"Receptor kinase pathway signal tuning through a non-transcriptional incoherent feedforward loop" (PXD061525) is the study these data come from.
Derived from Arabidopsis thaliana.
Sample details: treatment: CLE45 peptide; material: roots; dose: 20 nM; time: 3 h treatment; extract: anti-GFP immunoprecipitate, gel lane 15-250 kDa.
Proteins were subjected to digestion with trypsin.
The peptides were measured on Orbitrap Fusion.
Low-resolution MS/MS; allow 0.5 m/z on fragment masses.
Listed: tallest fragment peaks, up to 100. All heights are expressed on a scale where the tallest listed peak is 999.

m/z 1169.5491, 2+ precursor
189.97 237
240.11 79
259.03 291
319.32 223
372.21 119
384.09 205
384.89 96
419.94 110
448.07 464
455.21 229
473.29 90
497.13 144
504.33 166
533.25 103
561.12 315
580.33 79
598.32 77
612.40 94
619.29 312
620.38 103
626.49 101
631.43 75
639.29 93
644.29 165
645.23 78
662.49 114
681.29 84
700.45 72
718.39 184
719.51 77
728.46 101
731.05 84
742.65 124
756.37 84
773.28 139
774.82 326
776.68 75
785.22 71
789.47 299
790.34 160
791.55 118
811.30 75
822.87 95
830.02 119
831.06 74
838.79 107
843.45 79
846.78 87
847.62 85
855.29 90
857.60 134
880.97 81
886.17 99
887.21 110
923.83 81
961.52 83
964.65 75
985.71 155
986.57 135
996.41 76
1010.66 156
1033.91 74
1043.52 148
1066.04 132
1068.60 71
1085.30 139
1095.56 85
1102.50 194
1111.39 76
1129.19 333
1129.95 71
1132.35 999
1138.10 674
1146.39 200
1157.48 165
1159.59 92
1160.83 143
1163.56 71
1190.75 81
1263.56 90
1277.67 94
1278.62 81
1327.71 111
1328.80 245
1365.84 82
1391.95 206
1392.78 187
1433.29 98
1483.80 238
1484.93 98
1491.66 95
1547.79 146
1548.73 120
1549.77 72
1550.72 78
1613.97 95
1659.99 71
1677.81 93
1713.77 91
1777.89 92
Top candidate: (ac)-M(ox)EEITEGVNNM(ox)NLAVDTQKK
Confidence: 99%
Could also be: nothing close
Modifications: acetylation on the N-terminus, oxidation on M1 and oxidation on M11
Chemical formula: C95H160N26O38S2
Monoisotopic mass: 2337.0828 Da
Error: +0.4 ppm
From protein: Alba DNA/RNA-binding protein (IRP5, Q9LP53)
Location: 1-20
Organism: Arabidopsis thaliana
Neutral mass: 2337.084 Da
Explained peaks:
y4	504.33
y5	619.29
y6	718.39
y7	789.47
y10	1163.56
y11	1277.67
y11++	639.29
y14	1547.79
y14++	774.82
y16	1777.89
y18++	1010.66
b1	189.97
b3	448.07
b4	561.12
y6-H2O	700.45
b5-H2O	644.29
b6-H2O	773.28
b10-H2O	1157.48
a4	533.25
y5 isotope	620.38
y6 isotope	719.51
y7 isotope	790.34
y11 isotope	1278.62
y14 isotope	1548.73